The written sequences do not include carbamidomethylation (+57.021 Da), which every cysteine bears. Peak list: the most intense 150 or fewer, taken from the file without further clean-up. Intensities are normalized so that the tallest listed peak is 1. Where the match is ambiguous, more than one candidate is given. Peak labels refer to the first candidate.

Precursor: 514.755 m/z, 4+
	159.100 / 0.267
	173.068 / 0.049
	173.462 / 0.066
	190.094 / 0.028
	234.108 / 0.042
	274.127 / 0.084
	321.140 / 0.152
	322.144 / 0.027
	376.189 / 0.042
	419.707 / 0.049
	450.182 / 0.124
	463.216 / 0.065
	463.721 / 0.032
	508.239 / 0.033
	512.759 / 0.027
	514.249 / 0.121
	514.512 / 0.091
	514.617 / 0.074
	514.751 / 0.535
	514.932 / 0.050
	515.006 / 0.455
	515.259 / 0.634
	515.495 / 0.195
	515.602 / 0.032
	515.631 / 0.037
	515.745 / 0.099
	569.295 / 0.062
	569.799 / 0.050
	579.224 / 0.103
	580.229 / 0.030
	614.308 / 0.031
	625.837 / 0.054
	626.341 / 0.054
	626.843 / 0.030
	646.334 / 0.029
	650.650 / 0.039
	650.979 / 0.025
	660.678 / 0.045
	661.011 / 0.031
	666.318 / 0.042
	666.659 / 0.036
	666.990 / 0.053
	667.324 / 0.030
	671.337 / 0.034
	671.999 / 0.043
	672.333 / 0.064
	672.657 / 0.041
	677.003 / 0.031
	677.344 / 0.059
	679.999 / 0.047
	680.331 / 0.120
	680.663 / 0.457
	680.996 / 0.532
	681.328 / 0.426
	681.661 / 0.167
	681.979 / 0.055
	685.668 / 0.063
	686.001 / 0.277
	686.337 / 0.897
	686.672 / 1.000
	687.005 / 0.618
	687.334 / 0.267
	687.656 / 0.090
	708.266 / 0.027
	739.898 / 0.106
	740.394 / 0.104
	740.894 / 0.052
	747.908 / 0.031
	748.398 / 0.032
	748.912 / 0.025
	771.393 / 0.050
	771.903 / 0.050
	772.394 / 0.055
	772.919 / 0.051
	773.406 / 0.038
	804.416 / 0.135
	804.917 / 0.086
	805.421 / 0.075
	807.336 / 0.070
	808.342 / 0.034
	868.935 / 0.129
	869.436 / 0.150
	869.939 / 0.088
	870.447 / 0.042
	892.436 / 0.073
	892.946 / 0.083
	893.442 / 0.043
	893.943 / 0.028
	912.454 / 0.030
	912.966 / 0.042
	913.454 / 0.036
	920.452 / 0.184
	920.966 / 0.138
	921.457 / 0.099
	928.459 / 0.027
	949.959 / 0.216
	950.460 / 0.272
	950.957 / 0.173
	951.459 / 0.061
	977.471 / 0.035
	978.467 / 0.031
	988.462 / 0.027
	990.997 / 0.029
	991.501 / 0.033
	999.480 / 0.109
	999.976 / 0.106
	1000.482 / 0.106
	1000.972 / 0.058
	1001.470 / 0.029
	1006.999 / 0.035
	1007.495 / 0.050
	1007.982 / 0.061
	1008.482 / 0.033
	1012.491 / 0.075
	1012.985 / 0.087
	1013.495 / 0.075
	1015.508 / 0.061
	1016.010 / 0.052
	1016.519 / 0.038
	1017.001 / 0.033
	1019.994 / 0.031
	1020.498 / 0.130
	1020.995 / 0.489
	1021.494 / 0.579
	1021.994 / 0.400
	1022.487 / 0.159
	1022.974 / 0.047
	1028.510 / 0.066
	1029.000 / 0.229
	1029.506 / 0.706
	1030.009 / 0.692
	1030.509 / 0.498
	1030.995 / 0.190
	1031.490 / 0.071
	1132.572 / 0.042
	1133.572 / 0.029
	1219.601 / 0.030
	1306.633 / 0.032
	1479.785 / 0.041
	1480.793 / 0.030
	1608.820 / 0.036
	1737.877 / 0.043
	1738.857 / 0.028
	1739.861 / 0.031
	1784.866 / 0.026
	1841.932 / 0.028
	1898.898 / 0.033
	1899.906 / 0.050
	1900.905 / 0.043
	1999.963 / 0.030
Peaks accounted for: {"515.259": "precursor++++ 2nd isotope", "514.751": "precursor++++", "515.006": "precursor++++ isotope", "686.001": "precursor+++", "950.460": "c17++ isotope", "159.100": "z1", "949.959": "c17++", "950.957": "c17++ 2nd isotope", "321.140": "c3", "869.436": "z15++ isotope", "804.416": "z14++", "868.935": "z15++", "450.182": "c4", "739.898": "z13++", "740.394": "z13++ isotope", "579.224": "c5", "869.939": "z15++ 2nd isotope", "804.917": "z14++ isotope", "274.127": "z2", "805.421": "z14++ 2nd isotope", "892.436": "c16++", "807.336": "c7", "463.216": "z8++", "569.295": "z10++", "951.459": "c17++ 3rd isotope", "625.837": "z11++", "626.341": "z11++ isotope", "740.894": "z13++ 2nd isotope", "1899.906": "c17 isotope", "569.799": "z10++ isotope", "419.707": "z7++", "1900.905": "c17 2nd isotope", "1737.877": "z15+H", "376.189": "z6++", "1132.572": "c10", "234.108": "c2", "870.447": "z15++ 3rd isotope", "1479.785": "z13+H", "808.342": "c7 isotope", "508.239": "z4", "1898.898": "c17", "463.721": "z8++ isotope", "1306.633": "c12", "580.229": "c5 isotope", "1219.601": "c11", "1480.793": "z13+H isotope", "912.454": "z16++", "626.843": "z11++ 2nd isotope", "1133.572": "c10 isotope", "708.266": "c6", "322.144": "c3 isotope", "512.759": "z9++"}
ID: SESEEEVLLVSSSRHPDR (very high)
Mods: none
Molecular formula: C84H138N26O34
Backbone bonds with an ion: 14 of 17
Protein match: Diphosphoinositol polyphosphate phosphohydrolase 1 (Nudt3, Q9JI46)
Organism: Mus musculus
Order taken from the database: S1-E2, S13-R14, H15-P16

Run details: The sample originates from Mus musculus. Sample conditions: run type: fraction series; strain: C57BL/6; material: hippocampus; extract: synaptosome fraction; treatment: DSSO cross-linking; fraction: SCX fraction 19. For digestion, trypsin was used. The measurements used LTQ Orbitrap Elite as the mass spectrometer and ETD for fragmentation.